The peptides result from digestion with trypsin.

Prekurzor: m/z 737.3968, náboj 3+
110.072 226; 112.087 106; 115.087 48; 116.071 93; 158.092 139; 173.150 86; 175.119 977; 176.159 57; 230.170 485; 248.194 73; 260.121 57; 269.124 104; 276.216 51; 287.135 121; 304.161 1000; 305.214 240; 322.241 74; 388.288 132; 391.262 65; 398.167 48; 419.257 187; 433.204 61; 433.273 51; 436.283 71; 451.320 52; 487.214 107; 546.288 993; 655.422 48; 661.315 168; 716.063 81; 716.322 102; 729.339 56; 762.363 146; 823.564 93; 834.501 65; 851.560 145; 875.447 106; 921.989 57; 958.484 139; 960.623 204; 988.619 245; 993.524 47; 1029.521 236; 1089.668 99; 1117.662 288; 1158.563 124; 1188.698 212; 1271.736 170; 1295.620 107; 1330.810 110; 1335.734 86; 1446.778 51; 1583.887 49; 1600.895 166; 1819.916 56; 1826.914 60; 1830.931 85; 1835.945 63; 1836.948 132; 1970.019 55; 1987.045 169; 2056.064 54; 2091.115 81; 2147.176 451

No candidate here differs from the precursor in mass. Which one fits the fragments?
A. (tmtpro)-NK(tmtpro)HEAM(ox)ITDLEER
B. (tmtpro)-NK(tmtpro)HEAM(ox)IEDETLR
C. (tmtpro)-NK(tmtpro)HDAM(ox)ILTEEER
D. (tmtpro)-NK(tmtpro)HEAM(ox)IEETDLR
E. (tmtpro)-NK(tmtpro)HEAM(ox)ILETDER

A fits best. b and y ions with a match: 13 for A, 9 for B, 6 for C, 9 for D and 10 for E.

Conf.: 99%
Ions assigned:
ion	m/z
y1+	175.12
y2+	304.16
y3+	433.20
y4+	546.29
y5+	661.32
y6+	762.36
y7+	875.45
b1+	419.26
b2+	851.56
b3+	988.62
b4+	1117.66
b5+	1188.70
b6+	1335.73
y1-NH3+	158.09
y2-NH3+	287.14
y8-CH4SO+	958.48
y9-CH4SO+	1029.52
y10-CH4SO+	1158.56
y11-CH4SO+	1295.62
b6-CH4SO+	1271.74
b9-CH4SO+	1600.90
a1+	391.26
a2+	823.56
a3+	960.62
a4+	1089.67
p-CH4SO+++	716.06
imm H	110.07
imm R-NH3	112.09
intact tag	305.21